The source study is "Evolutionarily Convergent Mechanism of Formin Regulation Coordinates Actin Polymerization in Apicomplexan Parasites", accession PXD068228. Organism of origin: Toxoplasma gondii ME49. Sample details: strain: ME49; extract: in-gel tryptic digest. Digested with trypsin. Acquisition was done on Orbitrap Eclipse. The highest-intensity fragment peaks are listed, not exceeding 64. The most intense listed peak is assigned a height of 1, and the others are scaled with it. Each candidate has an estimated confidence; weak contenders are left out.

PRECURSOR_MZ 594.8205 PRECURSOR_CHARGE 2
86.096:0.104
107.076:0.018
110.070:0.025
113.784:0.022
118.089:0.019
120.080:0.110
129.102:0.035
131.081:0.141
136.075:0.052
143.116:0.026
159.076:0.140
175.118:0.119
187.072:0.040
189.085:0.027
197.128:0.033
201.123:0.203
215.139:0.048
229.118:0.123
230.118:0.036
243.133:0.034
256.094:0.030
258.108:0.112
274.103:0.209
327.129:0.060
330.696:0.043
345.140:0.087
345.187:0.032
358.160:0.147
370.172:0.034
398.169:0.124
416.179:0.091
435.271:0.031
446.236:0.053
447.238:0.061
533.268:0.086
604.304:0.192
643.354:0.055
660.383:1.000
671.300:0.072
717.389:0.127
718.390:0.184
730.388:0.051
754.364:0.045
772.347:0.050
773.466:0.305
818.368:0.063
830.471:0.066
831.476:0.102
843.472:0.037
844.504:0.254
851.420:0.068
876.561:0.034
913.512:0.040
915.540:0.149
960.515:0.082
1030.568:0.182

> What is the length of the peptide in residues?
Residues: 11.

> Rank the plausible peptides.
SADAALPQFLR
Match probability: 0.99

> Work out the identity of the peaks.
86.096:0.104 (L/I immonium)
107.076:0.018 (?)
110.070:0.025 (?)
113.784:0.022 (?)
118.089:0.019 (?)
120.080:0.110 (F immonium)
129.102:0.035 (?)
131.081:0.141 (a2)
136.075:0.052 (?)
143.116:0.026 (?)
159.076:0.140 (b2)
175.118:0.119 (y1)
187.072:0.040 (AD internal)
189.085:0.027 (?)
197.128:0.033 (?)
201.123:0.203 (?)
215.139:0.048 (?)
229.118:0.123 (?)
230.118:0.036 (?)
243.133:0.034 (?)
256.094:0.030 (b3-H2O)
258.108:0.112 (ADA internal)
274.103:0.209 (b3)
327.129:0.060 (b4-H2O)
330.696:0.043 (y5(2+))
345.140:0.087 (b4)
345.187:0.032 (?)
358.160:0.147 (?)
370.172:0.034 (?)
398.169:0.124 (b5-H2O)
416.179:0.091 (b5)
435.271:0.031 (y3)
446.236:0.053 (?)
447.238:0.061 (?)
533.268:0.086 (?)
604.304:0.192 (?)
643.354:0.055 (y5-NH3)
660.383:1.000 (y5)
671.300:0.072 (?)
717.389:0.127 (?)
718.390:0.184 (?)
730.388:0.051 (?)
754.364:0.045 (?)
772.347:0.050 (?)
773.466:0.305 (y6)
818.368:0.063 (?)
830.471:0.066 (?)
831.476:0.102 (?)
843.472:0.037 (?)
844.504:0.254 (y7)
851.420:0.068 (?)
876.561:0.034 (?)
913.512:0.040 (?)
915.540:0.149 (y8)
960.515:0.082 (?)
1030.568:0.182 (y9)

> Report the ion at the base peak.
For m/z 660.383, the assignment is y5: the last 5 residues (PQFLR), charge 1+.